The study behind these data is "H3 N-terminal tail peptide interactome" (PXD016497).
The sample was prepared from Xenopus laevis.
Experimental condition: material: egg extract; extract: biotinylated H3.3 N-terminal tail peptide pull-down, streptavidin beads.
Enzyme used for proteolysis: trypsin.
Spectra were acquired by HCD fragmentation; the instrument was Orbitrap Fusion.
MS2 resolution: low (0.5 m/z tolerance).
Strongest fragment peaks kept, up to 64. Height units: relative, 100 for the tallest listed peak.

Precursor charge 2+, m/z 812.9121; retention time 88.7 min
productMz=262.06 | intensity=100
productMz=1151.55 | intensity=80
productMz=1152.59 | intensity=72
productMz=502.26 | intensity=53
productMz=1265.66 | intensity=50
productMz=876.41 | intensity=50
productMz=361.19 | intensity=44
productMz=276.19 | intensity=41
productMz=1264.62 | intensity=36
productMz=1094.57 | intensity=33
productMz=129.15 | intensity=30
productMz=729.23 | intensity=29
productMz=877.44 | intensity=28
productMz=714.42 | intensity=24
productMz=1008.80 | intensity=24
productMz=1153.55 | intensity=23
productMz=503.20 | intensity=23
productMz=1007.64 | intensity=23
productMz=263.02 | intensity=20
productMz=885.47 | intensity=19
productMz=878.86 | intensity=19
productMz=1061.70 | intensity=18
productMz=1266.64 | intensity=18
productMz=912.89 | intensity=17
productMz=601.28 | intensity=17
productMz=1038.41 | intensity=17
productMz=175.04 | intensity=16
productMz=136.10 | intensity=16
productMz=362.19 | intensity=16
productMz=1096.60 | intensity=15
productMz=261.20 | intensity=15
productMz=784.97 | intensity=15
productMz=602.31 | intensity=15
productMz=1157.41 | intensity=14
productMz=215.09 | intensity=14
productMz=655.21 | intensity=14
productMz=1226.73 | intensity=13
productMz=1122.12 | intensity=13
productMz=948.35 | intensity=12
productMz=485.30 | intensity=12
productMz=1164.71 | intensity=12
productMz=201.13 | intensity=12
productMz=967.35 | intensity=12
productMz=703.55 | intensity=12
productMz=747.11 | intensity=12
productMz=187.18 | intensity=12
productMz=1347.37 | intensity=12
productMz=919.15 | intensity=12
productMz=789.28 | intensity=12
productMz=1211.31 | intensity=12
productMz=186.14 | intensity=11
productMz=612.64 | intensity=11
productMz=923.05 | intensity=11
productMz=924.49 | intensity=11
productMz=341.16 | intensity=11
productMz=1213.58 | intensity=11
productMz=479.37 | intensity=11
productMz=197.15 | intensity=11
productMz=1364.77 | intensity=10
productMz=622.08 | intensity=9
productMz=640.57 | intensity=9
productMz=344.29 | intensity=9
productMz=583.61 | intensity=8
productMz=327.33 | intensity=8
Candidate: FNVLGSMFQVPETR, high
Modified residues: none
Elemental formula: C73H113N19O21S
Calculated mass: 1623.8079 Da
Share of listed intensity explained: 47%
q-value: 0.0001
Residues the ladder does not order: F1-N2, F8-V10, P11-E12
Assignments:
175.04 → y1
262.06 → b2
276.19 → y2
361.19 → b3
362.19 → b3 M+1
485.30 → y4-NH3
502.26 → y4
503.20 → y4 M+1
601.28 → y5 or b6-NH3
876.41 → y7
877.44 → y7 M+1
1007.64 → y8
1094.57 → y9
1151.55 → y10
1152.59 → y10 M+1
1264.62 → y11